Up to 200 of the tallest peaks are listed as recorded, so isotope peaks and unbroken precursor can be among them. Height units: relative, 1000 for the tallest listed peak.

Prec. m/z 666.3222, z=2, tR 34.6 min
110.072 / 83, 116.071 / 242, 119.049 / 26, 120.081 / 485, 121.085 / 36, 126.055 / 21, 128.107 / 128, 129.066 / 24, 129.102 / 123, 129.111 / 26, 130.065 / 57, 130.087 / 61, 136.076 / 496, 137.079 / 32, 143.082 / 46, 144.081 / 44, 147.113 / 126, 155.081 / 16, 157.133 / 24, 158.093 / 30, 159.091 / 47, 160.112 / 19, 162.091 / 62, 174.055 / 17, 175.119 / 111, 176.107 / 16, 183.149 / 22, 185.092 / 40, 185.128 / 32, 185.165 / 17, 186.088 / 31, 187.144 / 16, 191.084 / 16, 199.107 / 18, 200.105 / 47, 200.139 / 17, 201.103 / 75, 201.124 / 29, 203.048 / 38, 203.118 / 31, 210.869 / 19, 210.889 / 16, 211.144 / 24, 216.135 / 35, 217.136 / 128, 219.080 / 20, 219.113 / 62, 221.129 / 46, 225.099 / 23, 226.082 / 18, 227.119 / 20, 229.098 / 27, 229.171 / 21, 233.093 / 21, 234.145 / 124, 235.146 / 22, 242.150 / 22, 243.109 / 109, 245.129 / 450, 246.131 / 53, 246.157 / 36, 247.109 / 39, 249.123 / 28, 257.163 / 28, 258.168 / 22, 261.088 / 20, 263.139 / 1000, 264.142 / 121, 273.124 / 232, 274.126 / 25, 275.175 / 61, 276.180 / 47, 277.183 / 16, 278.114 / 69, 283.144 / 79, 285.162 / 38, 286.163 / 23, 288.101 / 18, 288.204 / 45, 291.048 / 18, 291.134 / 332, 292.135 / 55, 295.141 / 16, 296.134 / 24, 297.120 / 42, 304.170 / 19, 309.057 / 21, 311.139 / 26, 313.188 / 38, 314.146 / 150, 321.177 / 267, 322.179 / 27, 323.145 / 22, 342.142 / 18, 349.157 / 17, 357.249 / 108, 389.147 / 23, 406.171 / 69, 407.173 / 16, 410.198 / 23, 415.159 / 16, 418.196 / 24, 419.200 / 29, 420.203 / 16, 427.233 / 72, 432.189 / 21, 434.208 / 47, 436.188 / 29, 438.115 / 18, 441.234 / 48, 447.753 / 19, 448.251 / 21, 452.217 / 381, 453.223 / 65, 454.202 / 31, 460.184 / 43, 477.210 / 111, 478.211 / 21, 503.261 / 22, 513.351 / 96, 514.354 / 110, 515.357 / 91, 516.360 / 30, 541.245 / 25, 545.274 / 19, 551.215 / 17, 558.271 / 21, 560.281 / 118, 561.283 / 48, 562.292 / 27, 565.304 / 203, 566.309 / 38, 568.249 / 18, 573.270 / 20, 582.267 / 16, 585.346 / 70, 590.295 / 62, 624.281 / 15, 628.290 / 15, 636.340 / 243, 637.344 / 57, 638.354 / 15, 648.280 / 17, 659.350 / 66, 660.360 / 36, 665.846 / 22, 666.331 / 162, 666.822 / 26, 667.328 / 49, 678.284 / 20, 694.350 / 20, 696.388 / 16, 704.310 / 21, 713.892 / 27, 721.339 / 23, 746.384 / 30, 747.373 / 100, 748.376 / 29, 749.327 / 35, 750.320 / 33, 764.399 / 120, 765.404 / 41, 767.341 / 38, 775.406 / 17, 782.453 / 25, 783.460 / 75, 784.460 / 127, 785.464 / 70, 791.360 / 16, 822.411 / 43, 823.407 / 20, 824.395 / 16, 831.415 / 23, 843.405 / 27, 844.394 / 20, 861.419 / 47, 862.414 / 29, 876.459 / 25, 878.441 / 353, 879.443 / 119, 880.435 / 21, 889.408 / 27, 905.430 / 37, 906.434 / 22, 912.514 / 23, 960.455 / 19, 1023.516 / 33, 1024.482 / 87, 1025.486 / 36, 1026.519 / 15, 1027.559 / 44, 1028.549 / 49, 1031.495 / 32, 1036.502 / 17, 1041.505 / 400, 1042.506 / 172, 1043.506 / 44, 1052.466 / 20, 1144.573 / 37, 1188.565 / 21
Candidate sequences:
1. (ac)-TFYNQAIMSSK	likely, 75%
2. none of these	unlikely, 25%
Precursor neutral mass: 1330.630 Da
Assigned peaks: a1 = 116.071 | Imm-F = 120.081 | Imm-F+i = 121.085 | y1-H2O = 129.102 | y1-NH3 = 130.087 | Imm-Y = 136.076 | Imm-Y+i = 137.079 | y1 = 147.113 | internal AI-CO = 157.133 | internal AI = 185.128 | internal MS-CO = 191.084 | internal QA = 200.105 | y2-H2O = 216.135 | internal MS = 219.080 | y2 = 234.145 | y2+i = 235.146 | internal NQ = 243.109 | a2 = 263.139 | a2+i = 264.142 | b2-H2O = 273.124 | b2-H2O+i = 274.126 | internal YN = 278.114 | internal FY-CO = 283.144 | b2 = 291.134 | b2+i = 292.135 | internal FY = 311.139 | internal QAI = 313.188 | internal NQA = 314.146 | y3 = 321.177 | y3+i = 322.179 | internal YNQ = 406.171 | internal YNQ+i = 407.173 | internal NQAI = 427.233 | y4-H2O = 434.208 | b3-H2O = 436.188 | y4 = 452.217 | y4+i = 453.223 | b3 = 454.202 | internal YNQA = 477.210 | internal YNQA+i = 478.211 | b4-NH3 = 551.215 | y5 = 565.304 | y5+i = 566.309 | y6 = 636.340 | y6+i = 637.344 | b5-H2O = 678.284 | y7-H2O = 746.384 | y7-NH3 = 747.373 | y7-NH3+i = 748.376 | b6-H2O = 749.327 | y7 = 764.399 | y7+i = 765.404 | b6 = 767.341 | y8-NH3 = 861.419 | y8-NH3+i = 862.414 | y8 = 878.441 | y8+i = 879.443 | y9-NH3 = 1024.482 | y9-NH3+i = 1025.486 | y9 = 1041.505 | y9+i = 1042.506 | y9+2i = 1043.506 | y10 = 1188.565

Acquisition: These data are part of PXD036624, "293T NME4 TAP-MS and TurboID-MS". organism=Homo sapiens. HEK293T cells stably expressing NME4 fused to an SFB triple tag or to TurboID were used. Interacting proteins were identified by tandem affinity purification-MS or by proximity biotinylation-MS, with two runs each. Conditions of this sample: strain: HEK293T; material: cells; treatment: bait: NME4. Digest: trypsin. These are HCD spectra acquired on Q Exactive HF.